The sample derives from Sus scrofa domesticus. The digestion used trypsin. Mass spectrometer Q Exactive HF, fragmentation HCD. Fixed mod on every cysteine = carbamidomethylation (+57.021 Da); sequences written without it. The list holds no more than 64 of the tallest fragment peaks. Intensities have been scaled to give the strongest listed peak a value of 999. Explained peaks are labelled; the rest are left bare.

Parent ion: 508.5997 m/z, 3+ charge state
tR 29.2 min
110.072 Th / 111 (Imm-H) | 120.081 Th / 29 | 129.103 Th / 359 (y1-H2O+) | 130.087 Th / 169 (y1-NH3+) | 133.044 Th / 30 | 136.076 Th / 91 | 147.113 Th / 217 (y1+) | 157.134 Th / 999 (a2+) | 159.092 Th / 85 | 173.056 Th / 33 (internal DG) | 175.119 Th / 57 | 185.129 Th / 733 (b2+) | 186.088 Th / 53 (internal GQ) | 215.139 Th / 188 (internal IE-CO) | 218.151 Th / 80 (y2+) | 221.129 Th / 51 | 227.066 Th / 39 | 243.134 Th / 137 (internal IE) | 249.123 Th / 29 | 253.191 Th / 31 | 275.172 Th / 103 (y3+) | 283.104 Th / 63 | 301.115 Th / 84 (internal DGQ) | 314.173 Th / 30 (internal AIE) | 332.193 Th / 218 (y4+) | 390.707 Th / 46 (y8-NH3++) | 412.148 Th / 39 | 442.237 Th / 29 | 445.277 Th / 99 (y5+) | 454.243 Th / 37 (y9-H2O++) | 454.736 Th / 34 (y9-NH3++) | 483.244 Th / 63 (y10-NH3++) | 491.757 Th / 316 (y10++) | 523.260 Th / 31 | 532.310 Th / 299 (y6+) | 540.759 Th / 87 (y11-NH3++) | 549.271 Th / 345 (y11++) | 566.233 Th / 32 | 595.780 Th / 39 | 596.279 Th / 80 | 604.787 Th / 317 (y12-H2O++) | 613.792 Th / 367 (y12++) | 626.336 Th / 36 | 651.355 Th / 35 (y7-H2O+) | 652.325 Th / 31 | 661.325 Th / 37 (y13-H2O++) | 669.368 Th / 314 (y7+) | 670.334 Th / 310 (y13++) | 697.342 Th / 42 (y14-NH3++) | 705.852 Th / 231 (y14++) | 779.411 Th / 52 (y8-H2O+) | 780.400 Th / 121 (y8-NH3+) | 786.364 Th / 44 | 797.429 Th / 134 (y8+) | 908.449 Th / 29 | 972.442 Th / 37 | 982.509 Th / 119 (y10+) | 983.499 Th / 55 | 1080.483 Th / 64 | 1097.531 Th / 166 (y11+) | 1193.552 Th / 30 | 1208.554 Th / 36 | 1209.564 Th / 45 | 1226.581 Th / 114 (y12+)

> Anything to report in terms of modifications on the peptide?
No modification to report.

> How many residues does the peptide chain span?
Peptide length = 15 residues.

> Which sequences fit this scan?
#1 IAIEDGQQHSLGGAK [very high]

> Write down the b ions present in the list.
b2.

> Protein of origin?
Fibrinogen gamma chain (FGG, A0A8D1JIK3), residues 419 to 433.

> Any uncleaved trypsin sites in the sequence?
No missed cleavages.